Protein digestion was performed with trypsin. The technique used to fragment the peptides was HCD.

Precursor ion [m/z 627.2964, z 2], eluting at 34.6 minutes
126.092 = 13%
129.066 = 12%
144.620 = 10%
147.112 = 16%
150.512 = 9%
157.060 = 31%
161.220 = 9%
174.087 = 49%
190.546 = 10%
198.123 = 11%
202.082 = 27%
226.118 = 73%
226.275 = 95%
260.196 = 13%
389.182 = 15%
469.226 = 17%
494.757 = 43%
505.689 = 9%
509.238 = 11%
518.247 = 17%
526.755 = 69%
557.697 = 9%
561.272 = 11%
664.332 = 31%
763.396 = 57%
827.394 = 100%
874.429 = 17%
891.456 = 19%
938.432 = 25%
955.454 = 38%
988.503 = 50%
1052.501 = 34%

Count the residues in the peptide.
10 residues in total.

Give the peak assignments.
147.112	y1
174.087	a2
198.123	internal PQ-CO
202.082	b2
226.118	internal PQ
260.196	y2
389.182	internal PQY
469.226	y7-H2O++
494.757	y8-CH4SO++
518.247	y8-NH3++
526.755	y8++
561.272	y9-H2O++
664.332	y5
763.396	y6-CH4SO
827.394	y6
891.456	y7-CH4SO
938.432	y7-NH3
955.454	y7
988.503	y8-CH4SO
1052.501	y8

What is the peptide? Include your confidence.
NSPQYEQM(ox)LK (0.99)